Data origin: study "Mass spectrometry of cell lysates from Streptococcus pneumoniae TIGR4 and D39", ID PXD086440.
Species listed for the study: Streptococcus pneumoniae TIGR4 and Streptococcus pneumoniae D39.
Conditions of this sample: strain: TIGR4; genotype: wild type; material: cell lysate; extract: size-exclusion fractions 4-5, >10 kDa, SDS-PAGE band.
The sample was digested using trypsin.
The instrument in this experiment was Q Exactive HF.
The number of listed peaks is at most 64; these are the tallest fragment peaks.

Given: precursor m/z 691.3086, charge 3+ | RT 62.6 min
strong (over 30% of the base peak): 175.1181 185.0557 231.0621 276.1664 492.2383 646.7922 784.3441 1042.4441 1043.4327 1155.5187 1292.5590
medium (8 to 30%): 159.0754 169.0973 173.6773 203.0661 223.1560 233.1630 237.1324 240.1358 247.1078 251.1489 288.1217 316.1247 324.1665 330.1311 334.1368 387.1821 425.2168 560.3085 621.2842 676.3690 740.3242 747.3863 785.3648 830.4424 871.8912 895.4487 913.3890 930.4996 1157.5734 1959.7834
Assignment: DDVYTSVHLEEYESETR, probability 99%
Modifications: none | Molecular formula: C88H130N22O36 | Matched intensity: 58% | Bonds covered: 11 of 16 | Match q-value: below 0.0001 | Organism: Streptococcus pneumoniae | Order not shown by the fragments: Y4-V7, S14-E15
Peak annotations:
175.12 y1
203.07 a2
223.16 int. HL-CO
231.06 b2
237.13 int. VH
251.15 int. HL
276.17 y2
324.17 int. SVH
330.13 b3
425.22 int. TSVH
492.24 y4
621.28 y5
646.79 y10++
784.34 y6
871.89 y14++
913.39 y7
1042.44 y8
1155.52 y9
1292.56 y10